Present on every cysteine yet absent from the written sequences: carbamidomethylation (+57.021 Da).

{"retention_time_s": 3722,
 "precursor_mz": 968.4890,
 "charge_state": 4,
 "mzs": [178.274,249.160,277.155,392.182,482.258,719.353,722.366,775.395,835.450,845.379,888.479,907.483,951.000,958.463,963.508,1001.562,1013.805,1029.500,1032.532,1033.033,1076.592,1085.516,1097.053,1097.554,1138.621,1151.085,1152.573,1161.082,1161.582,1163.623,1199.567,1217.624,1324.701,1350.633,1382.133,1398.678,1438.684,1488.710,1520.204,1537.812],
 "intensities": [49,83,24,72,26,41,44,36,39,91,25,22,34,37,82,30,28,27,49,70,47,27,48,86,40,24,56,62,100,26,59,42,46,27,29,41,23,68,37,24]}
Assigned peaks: y19++ M+1 = 1161.582 | y18++ M+1 = 1097.554 | int YL-CO = 249.160 | b8 = 963.508 | y17++ M+1 = 1033.033 | y19++ = 1161.082 | y19-NH3++ = 1152.573 | y17++ = 1032.532 | y18++ = 1097.053 | b9 = 1076.592 | y11 = 1324.701 | b6 = 722.366 | y20++ = 1217.624 | b12++ = 719.353 | y10 = 1138.621 | b7 = 835.450 | y7 = 775.395 | y16++ = 951.000 | y9 = 1001.562 | b17++ = 1029.500 | b10 = 1163.623 | b8++ = 482.258 | y8 = 888.479 | int YL = 277.155 | y13 = 1537.812 | y15++ = 907.483
Rank 1: LRGFTM(+15.99)LQLSNCIQEYSYLNVWHLINEGNTLK (prob. 0.99)
Modifications: oxidation on M6
Calculated mass: 3869.9233 Da
Cleavages seen: 17 of 31
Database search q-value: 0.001
Protein's organism: Saccharomyces cerevisiae
Observed mass: 3869.927 Da

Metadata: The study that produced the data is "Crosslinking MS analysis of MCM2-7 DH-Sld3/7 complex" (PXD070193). This sample is of Saccharomyces cerevisiae origin. Conditions of this sample: run type: fraction series; material: purified MCM2-7 double hexamer-Sld3/Sld7 protein complex; treatment: BS3 crosslinking; dose: 5 mM BS3; extract: tryptic peptides, size exclusion enriched crosslinked peptides; fraction: SEC fraction 6. Protease used: trypsin. Spectrometer: Orbitrap Fusion Lumos.